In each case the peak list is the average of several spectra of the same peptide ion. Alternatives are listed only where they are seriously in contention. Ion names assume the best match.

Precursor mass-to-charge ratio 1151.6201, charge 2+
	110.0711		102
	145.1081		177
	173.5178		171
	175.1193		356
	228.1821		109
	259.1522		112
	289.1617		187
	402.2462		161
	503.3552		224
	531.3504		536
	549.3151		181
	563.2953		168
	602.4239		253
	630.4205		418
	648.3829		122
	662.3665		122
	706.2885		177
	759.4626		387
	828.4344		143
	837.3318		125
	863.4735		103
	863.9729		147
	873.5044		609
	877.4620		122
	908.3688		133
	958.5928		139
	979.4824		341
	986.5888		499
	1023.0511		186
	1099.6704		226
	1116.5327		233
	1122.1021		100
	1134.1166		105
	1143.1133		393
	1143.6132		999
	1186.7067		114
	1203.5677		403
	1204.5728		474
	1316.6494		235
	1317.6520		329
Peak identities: 175.1193 (y1 +R), 289.1617 (y2 +N), 402.2462 (y3 +I), 549.3151 (y4 +F), 648.3829 (y5 +V), 979.4824 (y8 +GC(cam)N), 1116.5327 (y9 +H), 1203.5677 (y10 +S), 1316.6494 (y11 +I), 259.1522 (b1 +(itraq4)-N), 531.3504 (b2 +K(itraq4)), 630.4205 (b3 +V), 759.4626 (b4 +E), 873.5044 (b5 +N), 986.5888 (b6 +I), 1099.6704 (b7 +I), 1186.7067 (b8 +S), 877.4620 (b13++), 503.3552 (a2), 602.4239 (a3), 958.5928 (a6), 1143.1133 (parent-NH3++), 110.0711 (Imm-H), 145.1081 (whole tag), 1143.6132 (parent-NH3++ 13C), 1204.5728 (y10 13C), 1317.6520 (y11 13C)
Proposed sequence: (itraq4)-NK(itraq4)VENIISHGC(cam)NVFINR
Match confidence: secure, 99%
PTMs: an iTRAQ 4-plex tag on the N-terminus, an iTRAQ 4-plex tag on K2 and carbamidomethylation on C11
Theoretical neutral mass: 2301.2256 Da
Matched intensity: 82%
Bonds covered: 14 of 16

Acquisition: The sample was obtained from Plasmodium falciparum. Peptide fragmentation: HCD.